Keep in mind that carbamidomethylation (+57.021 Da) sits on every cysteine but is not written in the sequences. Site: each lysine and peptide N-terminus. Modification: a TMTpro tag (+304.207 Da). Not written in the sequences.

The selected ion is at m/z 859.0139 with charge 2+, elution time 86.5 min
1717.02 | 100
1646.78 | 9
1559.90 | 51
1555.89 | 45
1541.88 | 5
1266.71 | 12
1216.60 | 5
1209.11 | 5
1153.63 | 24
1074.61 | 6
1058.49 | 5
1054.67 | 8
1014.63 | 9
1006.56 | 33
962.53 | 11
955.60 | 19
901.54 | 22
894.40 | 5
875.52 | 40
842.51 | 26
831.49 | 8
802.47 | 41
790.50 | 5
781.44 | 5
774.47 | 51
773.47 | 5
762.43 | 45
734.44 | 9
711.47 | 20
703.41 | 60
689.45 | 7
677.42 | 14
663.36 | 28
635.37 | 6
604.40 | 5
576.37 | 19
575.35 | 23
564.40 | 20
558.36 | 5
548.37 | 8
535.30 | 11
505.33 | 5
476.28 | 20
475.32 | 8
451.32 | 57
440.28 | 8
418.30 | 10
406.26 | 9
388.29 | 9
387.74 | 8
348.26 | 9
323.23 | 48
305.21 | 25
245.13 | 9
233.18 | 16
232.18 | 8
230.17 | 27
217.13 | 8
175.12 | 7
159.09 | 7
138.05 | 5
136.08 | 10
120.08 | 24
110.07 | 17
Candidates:
* TEQVIMFLK 0.99
PTMs: only the fixed ones; Calculated monoisotopic mass: 1716.0141 Da; Matched intensity: 43%; Protein: Protein phosphatase 6, regulatory subunit 2 (Ppp6r2, A0A0G2JV49); Protein positions: 136-144; Neutral mass: 1716.013 Da; Residues whose order the peaks leave open: none
Identified fragments: y1 at 451.32, y2 at 564.40, y3 at 711.47, y4 at 842.51, y5 at 955.60, y6 at 1054.67, b1 at 406.26, b2 at 535.30, b3 at 663.36, b4 at 762.43, b5 at 875.52, b6 at 1006.56, b7 at 1153.63, b8 at 1266.71, a3 at 635.37, a4 at 734.44, precursor at 1717.02, Imm-F at 120.08, intact tag at 305.21

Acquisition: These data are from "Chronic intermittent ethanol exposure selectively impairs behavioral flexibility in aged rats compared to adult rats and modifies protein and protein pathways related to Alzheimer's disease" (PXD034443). The material is from Rattus norvegicus. Digestion: trypsin. Recorded on Q Exactive HF.